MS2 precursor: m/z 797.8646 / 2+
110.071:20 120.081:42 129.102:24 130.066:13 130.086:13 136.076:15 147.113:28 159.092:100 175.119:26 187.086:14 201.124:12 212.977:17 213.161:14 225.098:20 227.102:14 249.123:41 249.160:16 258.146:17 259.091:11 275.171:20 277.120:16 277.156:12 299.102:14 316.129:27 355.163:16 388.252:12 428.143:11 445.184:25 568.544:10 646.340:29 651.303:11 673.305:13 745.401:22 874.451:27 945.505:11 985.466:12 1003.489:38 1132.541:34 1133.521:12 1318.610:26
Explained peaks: 147.113 is y1 | 275.171 is y2 | 388.252 is y3 | 646.340 is y5 | 745.401 is y6 | 874.451 is y7 | 1003.489 is y8 | 1132.541 is y9 | 1318.610 is y10 | 277.120 is b2 | 129.102 is y1-H2O | 130.086 is y1-NH3 | 258.146 is y2-NH3 | 985.466 is y8-H2O | 651.303 is y10-NH3(2+) | 445.184 is b3-H2O | 249.123 is a2 | 259.091 is int. EE | 316.129 is int. WE | 120.081 is immonium F | 159.092 is immonium W
Best match: EFWEEEVEEIQK (secure)
Formula: C72H103N15O26
Monoisotopic mass: 1593.7199 Da
Precursor error: -3.3 ppm
Explained intensity: 67%
Species: Bos taurus

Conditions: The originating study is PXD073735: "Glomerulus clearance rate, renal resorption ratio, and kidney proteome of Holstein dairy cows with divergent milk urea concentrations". The sample derives from Bos taurus. Digestion enzyme: trypsin. What were the spectra measured on? Q Exactive HF.